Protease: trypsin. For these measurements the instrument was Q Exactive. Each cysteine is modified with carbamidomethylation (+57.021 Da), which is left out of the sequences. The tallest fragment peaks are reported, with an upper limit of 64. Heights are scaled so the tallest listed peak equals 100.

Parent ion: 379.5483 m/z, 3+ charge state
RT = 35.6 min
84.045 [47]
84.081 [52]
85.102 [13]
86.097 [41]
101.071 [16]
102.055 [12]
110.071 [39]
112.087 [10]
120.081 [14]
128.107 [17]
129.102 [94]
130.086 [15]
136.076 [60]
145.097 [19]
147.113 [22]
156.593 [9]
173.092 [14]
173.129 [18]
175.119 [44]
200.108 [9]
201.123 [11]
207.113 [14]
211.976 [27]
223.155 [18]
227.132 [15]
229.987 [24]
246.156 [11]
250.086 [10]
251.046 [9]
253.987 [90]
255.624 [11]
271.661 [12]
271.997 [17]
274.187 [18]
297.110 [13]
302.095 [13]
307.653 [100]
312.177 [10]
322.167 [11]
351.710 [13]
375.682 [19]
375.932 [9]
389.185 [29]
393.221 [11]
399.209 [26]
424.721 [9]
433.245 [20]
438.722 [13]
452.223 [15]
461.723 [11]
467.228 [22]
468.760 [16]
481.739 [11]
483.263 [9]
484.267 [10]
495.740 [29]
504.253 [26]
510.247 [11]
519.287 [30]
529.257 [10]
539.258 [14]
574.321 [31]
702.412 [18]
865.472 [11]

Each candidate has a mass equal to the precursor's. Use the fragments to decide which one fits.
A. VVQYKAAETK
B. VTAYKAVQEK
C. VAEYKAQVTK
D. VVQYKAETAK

Option B, VTAYKAVQEK. Per candidate, the matched b and y ions number 2 for A, 9 for B, 2 for C and 2 for D.

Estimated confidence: almost certain
Marked peaks: 129.102 y1-H2O+; 136.076 Y immonium; 84.081 K-NH3 immonium; 84.045 E-H2O immonium; 574.321 y5+; 519.287 y9++; 147.113 y1+; 433.245 y7++; 702.412 y6+; 173.129 a2+; 101.071 Q immonium; 468.760 y8++; 130.086 y1-NH3+; 351.710 y6++; 102.055 E immonium; 201.123 b2+; 865.472 y7+